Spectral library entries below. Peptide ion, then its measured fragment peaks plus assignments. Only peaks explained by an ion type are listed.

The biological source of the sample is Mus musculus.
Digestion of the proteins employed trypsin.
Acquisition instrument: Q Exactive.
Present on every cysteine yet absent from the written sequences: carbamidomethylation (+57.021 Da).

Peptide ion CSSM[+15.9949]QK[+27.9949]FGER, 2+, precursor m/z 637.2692
133.0426[56] [a1]
175.1191[45] [y1]
220.0743[43] [a2]
248.0695[32] [b2]
361.1815[68] [y3]
508.2493[100] [y4]
664.3389[64] [y5]
775.3666[38] [y6-NH3]
792.3931[49] [y6]
875.4342[17] [y7-CH4SO]
939.4334[19] [y7]
1026.4504[19] [y8]
How sure: 90%